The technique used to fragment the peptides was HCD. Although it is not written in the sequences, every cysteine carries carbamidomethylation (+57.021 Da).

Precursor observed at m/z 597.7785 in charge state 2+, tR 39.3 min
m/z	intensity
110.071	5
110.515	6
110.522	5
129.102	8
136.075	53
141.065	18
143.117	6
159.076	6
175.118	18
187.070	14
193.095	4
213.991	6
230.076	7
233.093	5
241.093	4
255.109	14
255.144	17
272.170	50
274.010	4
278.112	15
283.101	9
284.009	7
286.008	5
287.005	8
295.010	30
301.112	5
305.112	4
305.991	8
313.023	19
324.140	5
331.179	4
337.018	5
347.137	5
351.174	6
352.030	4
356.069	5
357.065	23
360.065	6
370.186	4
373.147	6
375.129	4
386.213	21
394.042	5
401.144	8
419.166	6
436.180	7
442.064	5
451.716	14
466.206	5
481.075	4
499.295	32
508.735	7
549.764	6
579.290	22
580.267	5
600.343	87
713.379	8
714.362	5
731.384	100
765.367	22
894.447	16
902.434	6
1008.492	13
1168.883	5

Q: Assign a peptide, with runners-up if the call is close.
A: ADGGYMTLNPR
Confidence: almost certain, 99%
Not ruled out: n/a

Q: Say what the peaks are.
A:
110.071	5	?
110.515	6	?
110.522	5	?
129.102	8	?
136.075	53	imm Y
141.065	18	?
143.117	6	?
159.076	6	a2
175.118	18	y1
187.070	14	b2
193.095	4	?
213.991	6	?
230.076	7	internal DGG
233.093	5	internal MT
241.093	4	?
255.109	14	?
255.144	17	y2-17
272.170	50	y2
274.010	4	?
278.112	15	internal GGY
283.101	9	b4-18
284.009	7	?
286.008	5	?
287.005	8	?
295.010	30	?
301.112	5	b4
305.112	4	?
305.991	8	?
313.023	19	?
324.140	5	?
331.179	4	?
337.018	5	?
347.137	5	?
351.174	6	?
352.030	4	?
356.069	5	?
357.065	23	?
360.065	6	?
370.186	4	?
373.147	6	?
375.129	4	?
386.213	21	y3
394.042	5	?
401.144	8	?
419.166	6	?
436.180	7	?
442.064	5	?
451.716	14	?
466.206	5	?
481.075	4	?
499.295	32	y4
508.735	7	?
549.764	6	?
579.290	22	?
580.267	5	?
600.343	87	y5
713.379	8	y6-18
714.362	5	y6-17
731.384	100	y6
765.367	22	?
894.447	16	y7
902.434	6	?
1008.492	13	y9
1168.883	5	?

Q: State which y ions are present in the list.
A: y1, y2, y3, y4, y5, y6, y7 and y9.

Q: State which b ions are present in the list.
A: b2 and b4.